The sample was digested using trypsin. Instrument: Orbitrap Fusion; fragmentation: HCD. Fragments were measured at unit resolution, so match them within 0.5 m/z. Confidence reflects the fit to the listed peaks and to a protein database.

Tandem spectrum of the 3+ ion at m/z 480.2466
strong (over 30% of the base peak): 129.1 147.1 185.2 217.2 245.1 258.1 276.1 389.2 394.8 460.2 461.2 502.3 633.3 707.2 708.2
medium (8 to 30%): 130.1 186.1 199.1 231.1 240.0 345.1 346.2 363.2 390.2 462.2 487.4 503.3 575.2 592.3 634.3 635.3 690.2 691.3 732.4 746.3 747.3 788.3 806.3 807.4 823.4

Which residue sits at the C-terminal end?
Lysine, K.

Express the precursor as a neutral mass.
1437.718 Da, calculated as (m/z − 1.00728) × 3.

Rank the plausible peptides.
1. KSFNDDVMLIEK | 99%

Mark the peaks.
b6 at 707.2, b4-17 or b8-18(2+) at 460.2, y5 at 633.3, y2 at 276.1, y4 at 502.3, y3 at 389.2, y1-18 at 129.1, y1 at 147.1, b7-18(2+) at 394.8, b6+i at 708.2, b5 at 592.3, y5+i at 634.3, b7 at 806.3, b3-18 or b6-18(2+) at 345.1, b3 at 363.2, b2-17 at 199.1, y4+i at 503.3, b7-18 at 788.3, b6-17 at 690.2, y6 at 732.4, y3+i at 390.2, b5-17 at 575.2, b7+i at 807.4